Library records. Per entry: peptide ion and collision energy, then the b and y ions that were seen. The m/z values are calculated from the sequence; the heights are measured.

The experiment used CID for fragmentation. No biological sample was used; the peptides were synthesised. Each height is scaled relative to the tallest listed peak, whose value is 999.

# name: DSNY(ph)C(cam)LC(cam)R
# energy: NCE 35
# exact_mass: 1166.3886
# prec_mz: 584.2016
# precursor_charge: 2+
#mass/charge, Relative intensity, Ion
175.119, 100, y1+
203.066, 40, b2+
317.109, 20, b3+
335.150, 589, y2+
426.151, 10, y5++
448.234, 210, y3+
483.172, 999, y6++
526.688, 210, y7++
560.139, 410, b4+
608.264, 669, y4+
720.169, 80, b5+
833.254, 180, b6+
851.294, 539, y5+
965.337, 150, y6+
993.284, 180, b7+

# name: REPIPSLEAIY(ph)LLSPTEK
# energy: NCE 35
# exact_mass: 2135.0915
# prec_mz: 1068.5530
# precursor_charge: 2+
#mass/charge, Relative intensity, Ion
377.203, 50, y3+
383.204, 60, b3+
474.256, 480, y4+
496.288, 729, b4+
497.272, 150, b9++
553.814, 180, b10++
561.288, 420, y5+
572.289, 30, y9++
593.341, 70, b5+
672.328, 20, y11++
674.372, 210, y6+
675.329, 220, b11++
680.373, 20, b6+
728.870, 90, y12++
731.871, 90, b12++
772.386, 80, y13++
787.456, 240, y7+
788.413, 170, b13++
793.457, 270, b7+
820.913, 50, y14++
831.929, 130, b14++
877.455, 50, y15++
880.455, 130, b15++
922.499, 629, b8+
925.981, 210, y16++
930.979, 210, b16++
990.503, 240, y17++
993.536, 639, b9+
995.500, 769, b17++
1030.486, 859, y8+
1106.620, 529, b10+
1143.570, 340, y9+
1214.607, 450, y10+
1343.649, 130, y11+
1349.650, 410, b11+
1462.734, 270, b12+
1543.766, 50, y13+
1575.818, 829, b13+
1640.818, 999, y14+
1662.850, 270, b14+
1759.903, 40, b15+
1850.955, 180, y16+
1860.951, 10, b16+
1989.993, 80, b17+

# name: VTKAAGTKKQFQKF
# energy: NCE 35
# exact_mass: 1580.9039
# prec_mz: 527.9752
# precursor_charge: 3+
#mass/charge, Relative intensity, Ion
201.123, 60, b2+
294.181, 40, y2+
329.218, 30, b3+
379.232, 20, b8++
400.255, 50, b4+
413.235, 100, y6++
443.279, 80, b9++
471.293, 70, b5+
507.309, 30, b10++
556.317, 90, y9++
569.308, 20, y4+
591.835, 250, y10++
627.354, 739, y11++
629.362, 20, b7+
644.872, 170, b12++
691.401, 999, y12++
697.367, 60, y5+
708.920, 260, b13++
741.925, 360, y13++
757.457, 30, b8+
825.462, 40, y6+

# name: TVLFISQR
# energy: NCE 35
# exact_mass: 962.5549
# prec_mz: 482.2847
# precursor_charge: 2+
#mass/charge, Relative intensity, Ion
175.119, 160, y1+
201.123, 430, b2+
303.178, 80, y2+
314.207, 240, b3+
325.685, 20, y5++
382.227, 270, y6++
390.210, 380, y3+
431.761, 40, y7++
461.276, 519, b4+
503.294, 350, y4+
574.360, 210, b5+
650.362, 490, y5+
661.392, 50, b6+
763.446, 999, y6+
789.451, 100, b7+

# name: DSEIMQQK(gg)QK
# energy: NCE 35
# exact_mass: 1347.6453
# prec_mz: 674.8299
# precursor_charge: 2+
#mass/charge, Relative intensity, Ion
275.171, 40, y2+
332.109, 240, b3+
387.217, 20, y5++
445.193, 210, b4+
452.737, 10, y6++
509.279, 170, y7++
517.309, 180, y3+
537.748, 10, b8++
573.800, 70, y8++
576.233, 330, b5+
601.777, 999, b9++
617.316, 519, y9++
645.368, 340, y4+
704.292, 80, b6+
773.426, 440, y5+
832.351, 70, b7+
904.467, 509, y6+
1017.551, 440, y7+
1074.488, 60, b8+
1202.547, 100, b9+